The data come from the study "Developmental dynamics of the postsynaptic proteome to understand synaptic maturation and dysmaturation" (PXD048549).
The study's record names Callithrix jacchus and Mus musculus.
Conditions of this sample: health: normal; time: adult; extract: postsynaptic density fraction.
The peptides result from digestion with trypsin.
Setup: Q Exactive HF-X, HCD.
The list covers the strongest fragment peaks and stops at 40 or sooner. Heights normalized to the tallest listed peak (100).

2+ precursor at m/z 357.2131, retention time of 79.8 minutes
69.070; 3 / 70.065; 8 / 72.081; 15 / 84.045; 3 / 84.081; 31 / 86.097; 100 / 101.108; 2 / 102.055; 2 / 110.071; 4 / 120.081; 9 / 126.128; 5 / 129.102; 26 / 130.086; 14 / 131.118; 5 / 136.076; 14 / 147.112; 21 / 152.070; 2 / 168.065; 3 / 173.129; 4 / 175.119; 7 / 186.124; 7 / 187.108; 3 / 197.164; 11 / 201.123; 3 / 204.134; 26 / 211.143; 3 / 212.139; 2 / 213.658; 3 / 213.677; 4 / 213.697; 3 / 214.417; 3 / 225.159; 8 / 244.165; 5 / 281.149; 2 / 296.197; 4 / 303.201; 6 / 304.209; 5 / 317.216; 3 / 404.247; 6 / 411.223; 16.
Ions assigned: 147.112 y1 +K; 204.134 y2 +G; 303.201 y3 +V; 296.197 b3 +VVP; 411.223 b4 +D; 129.102 y1-H2O; 130.086 y1-NH3; 186.124 y2-H2O; 187.108 y2-NH3; 70.065 immonium P; 72.081 immonium V; 84.081 immonium K-NH3; 101.108 immonium K
Proposed peptide: VVPDVGK [very likely, 85%]
Formula: C32H56N8O10
Precursor mass error: -0.4 ppm
Share of listed intensity explained: 44%
Bonds covered: 4 of 6
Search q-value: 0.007
From protein: Steroidogenic acute regulatory protein, mitochondrial (STAR, F7ALD0)
Position in protein: 112-118
Species: Callithrix jacchus
Residues whose order the peaks leave open: V1-P3